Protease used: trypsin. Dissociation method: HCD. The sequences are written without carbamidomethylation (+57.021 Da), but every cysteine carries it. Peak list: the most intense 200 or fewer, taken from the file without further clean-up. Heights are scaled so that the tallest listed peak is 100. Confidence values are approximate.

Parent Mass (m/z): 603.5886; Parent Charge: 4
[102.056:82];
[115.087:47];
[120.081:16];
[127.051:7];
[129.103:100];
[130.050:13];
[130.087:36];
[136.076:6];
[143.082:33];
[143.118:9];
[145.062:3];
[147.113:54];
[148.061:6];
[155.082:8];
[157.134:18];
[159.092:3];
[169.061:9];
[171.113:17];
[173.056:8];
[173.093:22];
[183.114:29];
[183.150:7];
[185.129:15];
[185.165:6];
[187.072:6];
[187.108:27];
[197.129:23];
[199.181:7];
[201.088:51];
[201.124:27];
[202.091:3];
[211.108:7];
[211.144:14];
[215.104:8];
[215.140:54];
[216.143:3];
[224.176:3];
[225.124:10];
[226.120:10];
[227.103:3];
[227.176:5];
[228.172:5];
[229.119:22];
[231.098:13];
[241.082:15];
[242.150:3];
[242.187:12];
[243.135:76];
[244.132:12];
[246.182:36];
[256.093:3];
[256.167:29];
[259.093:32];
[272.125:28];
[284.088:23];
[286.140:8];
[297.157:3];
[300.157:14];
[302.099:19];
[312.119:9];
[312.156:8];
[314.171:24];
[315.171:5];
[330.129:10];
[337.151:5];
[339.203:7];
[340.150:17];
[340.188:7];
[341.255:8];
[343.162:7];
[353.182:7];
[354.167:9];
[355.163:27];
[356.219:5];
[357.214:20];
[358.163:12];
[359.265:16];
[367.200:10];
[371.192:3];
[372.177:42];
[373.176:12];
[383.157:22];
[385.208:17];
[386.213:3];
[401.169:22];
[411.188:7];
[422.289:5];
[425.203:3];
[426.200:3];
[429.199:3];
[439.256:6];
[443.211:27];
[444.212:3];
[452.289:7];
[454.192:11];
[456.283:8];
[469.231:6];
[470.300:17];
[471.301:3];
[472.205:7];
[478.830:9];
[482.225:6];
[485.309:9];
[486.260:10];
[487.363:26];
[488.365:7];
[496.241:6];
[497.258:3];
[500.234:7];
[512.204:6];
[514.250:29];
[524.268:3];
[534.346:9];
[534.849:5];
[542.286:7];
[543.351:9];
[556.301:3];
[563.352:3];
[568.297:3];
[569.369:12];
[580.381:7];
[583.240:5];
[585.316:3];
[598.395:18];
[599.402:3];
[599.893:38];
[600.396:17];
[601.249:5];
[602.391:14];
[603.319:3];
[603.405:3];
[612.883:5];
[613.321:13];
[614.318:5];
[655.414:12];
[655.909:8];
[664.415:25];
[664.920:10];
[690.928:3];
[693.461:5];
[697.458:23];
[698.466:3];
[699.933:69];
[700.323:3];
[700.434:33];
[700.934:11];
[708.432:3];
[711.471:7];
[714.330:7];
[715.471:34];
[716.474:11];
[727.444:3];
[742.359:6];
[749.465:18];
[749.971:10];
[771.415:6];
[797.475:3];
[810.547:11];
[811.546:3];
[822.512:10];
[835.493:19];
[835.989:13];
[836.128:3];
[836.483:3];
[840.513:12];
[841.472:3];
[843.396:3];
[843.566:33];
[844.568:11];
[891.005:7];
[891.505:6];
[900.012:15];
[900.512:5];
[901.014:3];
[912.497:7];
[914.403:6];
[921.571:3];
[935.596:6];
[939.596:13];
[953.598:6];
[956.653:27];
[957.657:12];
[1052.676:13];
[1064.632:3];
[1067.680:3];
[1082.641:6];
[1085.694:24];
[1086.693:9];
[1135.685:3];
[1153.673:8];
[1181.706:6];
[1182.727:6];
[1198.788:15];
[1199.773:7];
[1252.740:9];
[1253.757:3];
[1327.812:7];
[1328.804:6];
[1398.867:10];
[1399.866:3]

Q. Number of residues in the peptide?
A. A total of 22 residues.

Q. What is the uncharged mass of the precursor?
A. Subtract 1.00728 from the m/z and multiply the result by 4: 2410.325 Da.

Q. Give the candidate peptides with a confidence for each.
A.
1. AALEEVEGDVAELELKLDKLVK (prob. 0.99)

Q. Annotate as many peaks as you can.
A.
mz,ion
102.056,E immonium
115.087,a2+
129.103,y1-H2O+
130.087,y1-NH3+
143.082,b2+
147.113,y1+
228.172,a3+
246.182,y2+
256.167,b3+
272.125,internal GDV
284.088,internal EGD-H2O
286.140,internal VEG
300.157,internal VAE
302.099,internal EGD
314.171,internal ALE
315.171,internal ALE isotope
340.150,internal EEV-H2O
341.255,y3-H2O+
343.162,internal GDVA
354.167,internal LEE-H2O
356.219,internal LEL
357.214,a4+
358.163,internal EEV
359.265,y3+
367.200,b4-H2O+
372.177,internal LEE
385.208,b4+
386.213,b4+ isotope
401.169,internal VEGD
422.289,y7++
456.283,internal DKLV
470.300,internal LKLD
471.301,internal LKLD isotope
478.830,y8++
485.309,internal KLDK
486.260,a5+
487.363,y4+
488.365,y4+ isotope
496.241,b5-H2O+
514.250,b5+
534.346,y9-H2O++
534.849,y9-H2O++ isotope
543.351,y9++
599.893,y10++
600.396,y10++ isotope
613.321,b6+
655.414,y11-H2O++
655.909,y11-H2O++ isotope
664.415,y11++
664.920,y11++ isotope
690.928,y12-H2O++
697.458,y6-H2O+
698.466,y6-H2O+ isotope
699.933,y12++
700.434,y12++ isotope
700.934,y12++ 2nd isotope
715.471,y6+
716.474,y6+ isotope
742.359,b7+
749.465,y13++
749.971,y13++ isotope
835.493,y15++
835.989,y15++ isotope
836.483,y15++ 2nd isotope
843.566,y7+
844.568,y7+ isotope
891.005,y16-H2O++
891.505,y16-H2O++ isotope
900.012,y16++
900.512,y16++ isotope
901.014,y16++ 2nd isotope
914.403,b9+
956.653,y8+
957.657,y8+ isotope
1067.680,y9-H2O+
1085.694,y9+
1086.693,y9+ isotope
1198.788,y10+
1327.812,y11+
1328.804,y11+ isotope
1398.867,y12+
1399.866,y12+ isotope